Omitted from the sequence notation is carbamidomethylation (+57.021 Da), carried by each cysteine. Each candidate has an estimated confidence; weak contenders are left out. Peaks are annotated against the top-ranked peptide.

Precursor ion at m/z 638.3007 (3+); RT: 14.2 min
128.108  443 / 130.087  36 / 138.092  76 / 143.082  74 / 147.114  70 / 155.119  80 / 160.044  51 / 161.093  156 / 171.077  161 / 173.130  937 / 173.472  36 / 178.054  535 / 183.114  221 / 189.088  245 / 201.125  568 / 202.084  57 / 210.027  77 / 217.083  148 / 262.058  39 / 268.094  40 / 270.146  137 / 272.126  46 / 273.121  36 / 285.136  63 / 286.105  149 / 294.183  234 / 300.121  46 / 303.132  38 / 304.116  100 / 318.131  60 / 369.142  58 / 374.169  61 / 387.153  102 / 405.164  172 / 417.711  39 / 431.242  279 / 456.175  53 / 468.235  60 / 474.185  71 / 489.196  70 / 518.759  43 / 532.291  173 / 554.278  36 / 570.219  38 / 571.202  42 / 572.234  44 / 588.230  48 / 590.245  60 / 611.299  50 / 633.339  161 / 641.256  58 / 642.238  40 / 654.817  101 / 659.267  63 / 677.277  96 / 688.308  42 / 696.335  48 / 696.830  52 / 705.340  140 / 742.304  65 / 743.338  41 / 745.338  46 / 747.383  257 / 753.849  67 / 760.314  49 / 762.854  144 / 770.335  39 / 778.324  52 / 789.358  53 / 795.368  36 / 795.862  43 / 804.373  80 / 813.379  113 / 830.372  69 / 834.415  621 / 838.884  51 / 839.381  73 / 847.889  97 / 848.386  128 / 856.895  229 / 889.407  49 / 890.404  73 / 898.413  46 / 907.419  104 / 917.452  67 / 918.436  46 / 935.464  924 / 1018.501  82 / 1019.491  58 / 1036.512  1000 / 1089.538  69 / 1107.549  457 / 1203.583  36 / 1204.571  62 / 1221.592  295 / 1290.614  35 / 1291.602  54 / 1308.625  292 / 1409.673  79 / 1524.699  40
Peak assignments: 130.087 (y1-NH3); 147.114 (y1); 161.093 (internal-TS-CO); 171.077 (internal-TS-H2O); 173.130 (a2); 183.114 (b2-H2O); 189.088 (internal-TS); 201.125 (b2); 202.084 (internal-SN); 217.083 (internal-TD); 270.146 (b3-H2O); 273.121 (internal-SNA); 285.136 (internal-HF); 286.105 (internal-STD-H2O); 294.183 (y2); 300.121 (internal-TDT-H2O); 303.132 (internal-TSN); 304.116 (internal-STD); 318.131 (internal-TDT); 374.169 (internal-TSNA); 405.164 (internal-TSTD); 417.711 (y7^2); 431.242 (y3); 468.235 (y8^2); 518.759 (y9^2); 532.291 (y4); 554.278 (y10^2); 611.299 (y11^2); 633.339 (y5); 654.817 (y12^2); 696.335 (y13-H2O^2); 696.830 (y13-NH3^2); 705.340 (y13^2); 747.383 (y6); 753.849 (y14-H2O^2); 762.854 (y14^2); 804.373 (y15-H2O^2); 813.379 (y15^2); 834.415 (y7); 847.889 (y16-H2O^2); 848.386 (y16-NH3^2); 856.895 (y16^2); 898.413 (y17-H2O^2); 907.419 (y17^2); 917.452 (y8-H2O); 918.436 (y8-NH3); 935.464 (y8); 1018.501 (y9-H2O); 1019.491 (y9-NH3); 1036.512 (y9); 1089.538 (y10-H2O); 1107.549 (y10); 1203.583 (y11-H2O); 1204.571 (y11-NH3); 1221.592 (y11); 1290.614 (y12-H2O); 1291.602 (y12-NH3); 1308.625 (y12); 1409.673 (y13); 1524.699 (y14)
Best candidate: VTSTDTSNATTSNTTHFK 99%
Calculated monoisotopic mass: 1911.8810 Da
Share of listed intensity explained: 77%
Backbone bonds with an ion: 17 of 17
Source protein: S-layer protein (KsCSTR_09970, A0A6G7GLF5)
Taxon: Kuenenia stuttgartiensis
Peptide ends: one end was not made by the enzyme
Stretches of unproven order: none

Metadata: The sample was obtained from Candidatus Kuenenia stuttgartensis. Sample details: run type: fraction series; strain: CSTR1; material: cell extract; extract: size exclusion fraction F3 (0.5 mL); fraction: F3. Digestion protease: trypsin. Run on Orbitrap Fusion, fragmented with HCD.